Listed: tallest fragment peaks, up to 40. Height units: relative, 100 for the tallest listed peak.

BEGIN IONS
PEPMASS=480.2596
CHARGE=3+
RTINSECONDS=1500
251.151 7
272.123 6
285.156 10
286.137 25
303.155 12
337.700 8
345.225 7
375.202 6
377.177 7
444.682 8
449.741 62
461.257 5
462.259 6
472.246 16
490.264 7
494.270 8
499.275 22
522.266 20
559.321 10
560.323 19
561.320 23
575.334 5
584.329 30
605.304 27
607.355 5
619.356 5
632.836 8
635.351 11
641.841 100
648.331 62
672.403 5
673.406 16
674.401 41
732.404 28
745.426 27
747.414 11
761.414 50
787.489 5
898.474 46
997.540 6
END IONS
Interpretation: GVDGLVHISALSDR
Conf.: 0.99
Other possibilities: none in contention
Chemical formula: C61H103N19O21; Calculated mass: 1437.7576 Da; Mass error: -0.4 ppm; Cleavages seen: 9 of 13; Source protein: Ribosomal protein S1 family protein (MXAN_3559, Q1D6H1); Protein positions: 361-374; Protein's organism: Myxococcus xanthus; Measured neutral mass: 1437.757 Da; Peptide ends: one end was not made by the enzyme; Order not fixed by the main ion series: G1-V2, G4-L5, S9-A10, S12-D13
Fragment assignments: 641.841 is y(12) 2+, 648.331 is y(6), 449.741 is y(8) 2+, 761.414 is y(7), 898.474 is y(8), 584.329 is y(11) 2+, 286.137 is internal DGL, 499.275 is y(9) 2+, 472.246 is y(4)-H2O, 632.836 is b(13) 2+, 490.264 is y(4), 251.151 is internal HI, 377.177 is y(3), 997.540 is y(9), 272.123 is b(3)

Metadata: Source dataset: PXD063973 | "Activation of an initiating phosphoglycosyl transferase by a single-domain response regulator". Taxonomy: Myxococcus xanthus DK 1622. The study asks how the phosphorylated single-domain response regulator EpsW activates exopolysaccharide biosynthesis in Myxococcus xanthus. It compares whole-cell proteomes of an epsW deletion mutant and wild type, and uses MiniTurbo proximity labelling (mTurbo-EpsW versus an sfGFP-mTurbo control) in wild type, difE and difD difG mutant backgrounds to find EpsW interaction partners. Sample conditions: strain: DK1622 background; material: cells. Peptides were produced with trypsin as the protease. Acquired on Orbitrap Exploris 480 with HCD.